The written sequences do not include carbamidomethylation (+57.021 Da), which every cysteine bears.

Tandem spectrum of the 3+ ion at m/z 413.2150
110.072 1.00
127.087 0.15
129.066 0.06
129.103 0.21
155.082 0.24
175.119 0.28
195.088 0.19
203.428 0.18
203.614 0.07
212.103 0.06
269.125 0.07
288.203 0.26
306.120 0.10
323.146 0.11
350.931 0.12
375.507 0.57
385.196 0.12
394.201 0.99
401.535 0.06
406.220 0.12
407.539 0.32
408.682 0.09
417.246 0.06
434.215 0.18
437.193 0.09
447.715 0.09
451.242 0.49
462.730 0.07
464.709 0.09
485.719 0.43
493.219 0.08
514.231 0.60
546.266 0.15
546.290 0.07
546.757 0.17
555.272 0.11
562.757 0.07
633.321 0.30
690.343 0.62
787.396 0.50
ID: KQGHPGSEELR
Confidence in the match: 0.99
Other contenders: none found
Mods: none
Calculated mass: 1236.6211 Da
Mass error: +1.7 ppm
Share of listed intensity explained: 67%
Organism: Homo sapiens
Order not shown by the fragments: Q2-G3
Peaks accounted for:
Imm-H 110.07
y(7)++ 394.20
y(6) 690.34
y(7) 787.40
b(4) 451.24
precursor-NH3+++ 407.54
y(5) 633.32
y(1) 175.12
y(2) 288.20
int(PG) 155.08
int(GH) 195.09
b(4)-NH3 434.22
y(10)-NH3++ 546.76
y(10)-H2O++ 546.27
int(PG-CO) 127.09
y(7)-H2O++ 385.20
y(10)++ 555.27
int(QGH) 323.15
y(4) 546.29
y(8)++ 462.73
y(3) 417.25

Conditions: The sample derives from Homo sapiens. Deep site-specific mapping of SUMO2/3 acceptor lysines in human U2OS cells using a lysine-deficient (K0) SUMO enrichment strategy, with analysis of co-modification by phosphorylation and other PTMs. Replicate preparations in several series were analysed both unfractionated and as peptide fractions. Experimental condition: strain: U2OS; material: cells; method: Q Exactive HF; fraction: F1. Proteolysis: trypsin. Fragmented using HCD.